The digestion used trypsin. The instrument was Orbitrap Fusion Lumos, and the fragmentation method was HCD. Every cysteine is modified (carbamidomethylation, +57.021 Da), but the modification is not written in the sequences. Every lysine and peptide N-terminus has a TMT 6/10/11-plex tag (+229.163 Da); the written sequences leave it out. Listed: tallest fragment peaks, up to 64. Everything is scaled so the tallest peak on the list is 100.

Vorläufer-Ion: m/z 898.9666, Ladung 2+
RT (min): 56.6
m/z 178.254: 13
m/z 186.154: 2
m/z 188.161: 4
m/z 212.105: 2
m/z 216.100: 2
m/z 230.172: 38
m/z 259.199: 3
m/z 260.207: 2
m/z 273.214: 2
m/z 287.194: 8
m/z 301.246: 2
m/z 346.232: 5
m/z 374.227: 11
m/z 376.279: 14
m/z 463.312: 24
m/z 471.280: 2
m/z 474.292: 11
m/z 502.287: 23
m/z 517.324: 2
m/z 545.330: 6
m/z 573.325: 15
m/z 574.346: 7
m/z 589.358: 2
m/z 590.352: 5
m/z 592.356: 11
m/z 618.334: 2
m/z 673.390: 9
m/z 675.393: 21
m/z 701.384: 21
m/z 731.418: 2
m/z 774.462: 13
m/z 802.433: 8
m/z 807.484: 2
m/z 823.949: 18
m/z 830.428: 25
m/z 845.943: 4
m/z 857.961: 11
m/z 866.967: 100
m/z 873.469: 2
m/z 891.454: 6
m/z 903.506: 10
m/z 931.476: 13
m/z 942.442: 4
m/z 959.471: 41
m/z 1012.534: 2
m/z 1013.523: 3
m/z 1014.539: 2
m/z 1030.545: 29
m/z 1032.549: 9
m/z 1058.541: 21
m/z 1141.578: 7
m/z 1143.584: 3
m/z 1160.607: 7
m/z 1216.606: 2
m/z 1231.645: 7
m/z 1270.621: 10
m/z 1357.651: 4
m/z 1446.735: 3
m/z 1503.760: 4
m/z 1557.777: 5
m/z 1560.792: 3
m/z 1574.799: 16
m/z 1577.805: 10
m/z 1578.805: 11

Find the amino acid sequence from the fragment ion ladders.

Precursor neutral mass is 1795.919 Da (m/z 898.9666, charge state 2+).

In the y series, reading runs from the C-terminus and begins at water plus a proton (19.018):
y1 376.279: +357.261 = K(+229.16)
y2 463.312: +87.033 = S
y3 592.356: +129.044 = E
From the final y ion to the full peptide (MH+): 1204.57 = an unread stretch

b series from the N-terminal end, starting value H+ (1.007):
b1 287.194: +286.187 = G with the terminal +229.16
b2 374.227: +87.033 = S
b3 502.287: +128.060 = Q
b4 573.325: +71.038 = A
b5 701.384: +128.059 = Q
b6 830.428: +129.044 = E
b7 959.471: +129.043 = E
b8 1058.541: +99.070 = V

Joining the ladders at b 1058.541 and y 592.356: 147.04 = M(+15.99)

The match is the peptide GSQAQEEVM(ox)ESK. Its calculated mass is 1795.903 Da.

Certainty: near certain, 99%
Labelled peaks: {"376.279": "y1", "463.312": "y2", "592.356": "y3", "287.194": "b1", "374.227": "b2", "502.287": "b3", "573.325": "b4", "701.384": "b5", "830.428": "b6", "959.471": "b7", "1058.541": "b8", "574.346": "y3-H2O", "675.393": "y4-CH4SO", "774.462": "y5-CH4SO", "903.506": "y6-CH4SO", "1032.549": "y7-CH4SO", "1160.607": "y8-CH4SO", "1231.645": "y9-CH4SO", "1446.735": "y11-CH4SO", "942.442": "b7-NH3", "1141.578": "b9-CH4SO", "1270.621": "b10-CH4SO", "1357.651": "b11-CH4SO", "259.199": "a1", "346.232": "a2", "474.292": "a3", "545.330": "a4", "673.390": "a5", "802.433": "a6", "931.476": "a7", "1030.545": "a8", "866.967": "precursor-CH4SO 2+", "230.172": "intact tag"}